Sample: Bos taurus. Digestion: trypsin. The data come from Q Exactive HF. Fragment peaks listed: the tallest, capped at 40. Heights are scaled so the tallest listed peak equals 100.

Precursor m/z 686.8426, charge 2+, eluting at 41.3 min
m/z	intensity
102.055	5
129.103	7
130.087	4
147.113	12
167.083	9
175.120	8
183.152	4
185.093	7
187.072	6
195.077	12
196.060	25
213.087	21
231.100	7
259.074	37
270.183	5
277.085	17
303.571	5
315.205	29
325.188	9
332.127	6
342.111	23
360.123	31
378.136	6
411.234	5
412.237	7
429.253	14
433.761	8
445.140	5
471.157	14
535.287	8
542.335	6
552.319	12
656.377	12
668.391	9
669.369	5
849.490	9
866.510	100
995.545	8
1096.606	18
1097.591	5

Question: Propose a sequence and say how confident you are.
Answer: EM(ox)TEPLNLNPAK, 0.99

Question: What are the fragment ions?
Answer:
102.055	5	a1
129.103	7	y1-18
130.087	4	y1-17
147.113	12	y1
167.083	9	?
175.120	8	?
183.152	4	?
185.093	7	?
187.072	6	?
195.077	12	?
196.060	25	?
213.087	21	b2-64
231.100	7	int(TE)
259.074	37	b2-18
270.183	5	?
277.085	17	b2
303.571	5	?
315.205	29	y3
325.188	9	int(PLN)
332.127	6	?
342.111	23	?
360.123	31	b3-18
378.136	6	b3
411.234	5	?
412.237	7	?
429.253	14	y4
433.761	8	y8(2+)
445.140	5	?
471.157	14	?
535.287	8	?
542.335	6	y5
552.319	12	int(PLNLN)
656.377	12	y6
668.391	9	?
669.369	5	?
849.490	9	y8-17
866.510	100	y8
995.545	8	y9
1096.606	18	y10
1097.591	5	?

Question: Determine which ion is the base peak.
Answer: You are looking at y8 at m/z 866.510, which corresponds to the last 8 residues (PLNLNPAK), charge 1+.

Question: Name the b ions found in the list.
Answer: b2 and b3.

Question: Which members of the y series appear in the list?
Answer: y1, y3, y4, y5, y6, y8, y9 and y10.

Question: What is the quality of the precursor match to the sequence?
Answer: Since the calculated m/z is 686.8425, the error works out to +0.2 ppm.